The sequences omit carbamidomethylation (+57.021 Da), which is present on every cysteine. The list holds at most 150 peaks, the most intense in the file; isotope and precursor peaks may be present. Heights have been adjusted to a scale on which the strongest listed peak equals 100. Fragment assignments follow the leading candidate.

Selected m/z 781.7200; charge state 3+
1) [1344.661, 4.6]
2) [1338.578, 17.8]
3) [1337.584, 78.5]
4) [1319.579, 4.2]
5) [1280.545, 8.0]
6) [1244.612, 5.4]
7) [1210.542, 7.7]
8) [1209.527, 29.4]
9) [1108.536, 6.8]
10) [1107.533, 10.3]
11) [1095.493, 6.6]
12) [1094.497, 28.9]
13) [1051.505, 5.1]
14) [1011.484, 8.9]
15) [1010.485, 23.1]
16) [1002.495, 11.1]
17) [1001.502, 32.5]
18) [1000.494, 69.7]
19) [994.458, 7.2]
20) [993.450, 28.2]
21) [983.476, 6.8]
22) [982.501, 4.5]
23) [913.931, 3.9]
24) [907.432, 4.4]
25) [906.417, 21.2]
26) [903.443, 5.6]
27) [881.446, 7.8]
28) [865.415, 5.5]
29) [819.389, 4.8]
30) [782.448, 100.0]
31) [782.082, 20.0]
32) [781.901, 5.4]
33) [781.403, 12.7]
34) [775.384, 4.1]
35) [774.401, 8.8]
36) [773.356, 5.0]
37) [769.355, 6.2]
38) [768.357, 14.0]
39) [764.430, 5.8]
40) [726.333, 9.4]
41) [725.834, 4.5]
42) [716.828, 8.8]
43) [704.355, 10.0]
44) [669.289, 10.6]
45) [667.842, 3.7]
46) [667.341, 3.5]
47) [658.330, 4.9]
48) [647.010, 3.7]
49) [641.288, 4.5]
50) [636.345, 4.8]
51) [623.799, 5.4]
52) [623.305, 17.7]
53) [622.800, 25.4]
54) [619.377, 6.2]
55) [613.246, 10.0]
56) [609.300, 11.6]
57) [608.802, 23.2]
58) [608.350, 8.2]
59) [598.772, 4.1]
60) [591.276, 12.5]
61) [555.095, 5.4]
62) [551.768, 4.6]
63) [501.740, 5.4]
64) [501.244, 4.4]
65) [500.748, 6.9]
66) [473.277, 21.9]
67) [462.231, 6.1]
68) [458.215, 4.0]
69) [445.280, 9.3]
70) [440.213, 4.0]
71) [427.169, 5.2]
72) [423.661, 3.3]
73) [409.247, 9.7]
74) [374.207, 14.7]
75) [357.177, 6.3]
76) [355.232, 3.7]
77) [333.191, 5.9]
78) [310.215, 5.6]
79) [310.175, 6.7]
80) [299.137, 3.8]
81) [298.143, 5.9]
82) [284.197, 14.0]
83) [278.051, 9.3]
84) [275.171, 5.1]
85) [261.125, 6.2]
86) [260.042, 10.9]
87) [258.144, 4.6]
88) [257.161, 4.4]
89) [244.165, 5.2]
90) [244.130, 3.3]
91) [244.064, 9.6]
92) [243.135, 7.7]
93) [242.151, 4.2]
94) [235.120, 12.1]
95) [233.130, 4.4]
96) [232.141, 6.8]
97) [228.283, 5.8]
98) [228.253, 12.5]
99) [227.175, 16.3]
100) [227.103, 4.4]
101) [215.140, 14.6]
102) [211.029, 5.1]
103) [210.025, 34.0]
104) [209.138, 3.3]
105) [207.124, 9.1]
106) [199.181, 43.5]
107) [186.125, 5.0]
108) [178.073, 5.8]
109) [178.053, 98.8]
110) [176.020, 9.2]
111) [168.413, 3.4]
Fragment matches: a2 = 215.140, b2 = 243.135, y2-H2O = 257.161, y2-NH3 = 258.144, y2 = 275.171, int(PEA) = 298.143, y9^2+ = 500.748, int(PEAEGE) = 613.246, b11^2+ = 622.800, b11^2+ isotope = 623.305, a6 = 641.288, y12-H2O^2+ = 658.330, y12^2+ = 667.341, y12^2+ isotope = 667.842, b6 = 669.289, b7 = 768.357, b7 isotope = 769.355, y7 = 774.401, b8 = 881.446, y8 = 903.443, b17^2+ = 913.931, y9-H2O = 982.501, y9-NH3 = 983.476, y9 = 1000.494, y9 isotope = 1001.502, b9 = 1010.485, b9 isotope = 1011.484, b10 = 1107.533, b10 isotope = 1108.536, b11 = 1244.612
ID: LESDSHVIEPHVPEAEGEIQK
Estimated confidence: 0.99
PTMs: none
Precursor error: -0.4 ppm
Explained intensity: 25%
Precursor neutral mass: 2342.138 Da
Residues whose order the peaks leave open: L1-E2, S3-H6, A15-G17, E18-I19, Q20-K21

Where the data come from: The sample was obtained from Temnothorax nylanderi. Haemolymph in ammonium bicarbonate, reduced (DTT), alkylated (iodoacetamide), LysC/trypsin digested, C18 StageTip; nanoLC 50 cm C18, 90 min gradient, Orbitrap Exploris 480 Top20 DDA with HCD. Enzymatic digestion was performed using trypsin. Peptides were fragmented with HCD.